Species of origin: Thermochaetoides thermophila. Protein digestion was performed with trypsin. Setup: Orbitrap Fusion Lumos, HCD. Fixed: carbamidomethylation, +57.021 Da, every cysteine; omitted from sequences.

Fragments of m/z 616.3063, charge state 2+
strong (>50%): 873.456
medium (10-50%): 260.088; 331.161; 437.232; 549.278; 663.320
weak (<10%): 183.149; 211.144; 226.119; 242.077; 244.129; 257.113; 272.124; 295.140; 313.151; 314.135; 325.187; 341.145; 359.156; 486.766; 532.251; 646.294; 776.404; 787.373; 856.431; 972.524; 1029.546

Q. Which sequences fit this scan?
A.
  SN(deam)GVPLNPYNR (prob. 0.98)

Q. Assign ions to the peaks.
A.
549.28: y4
663.32: y5
776.40: y6
873.46: y7
437.23: y7++
972.52: y8
486.77: y8++
1029.55: y9
260.09: b3
359.16: b4
532.25: y4-NH3
646.29: y5-NH3
856.43: y7-NH3
242.08: b3-H2O
341.15: b4-H2O
331.16: a4
183.15: internal PL-CO
211.14: internal PL
272.12: internal N(deam)GV
325.19: internal PLN

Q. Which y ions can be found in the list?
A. y4, y5, y6, y7, y8 and y9.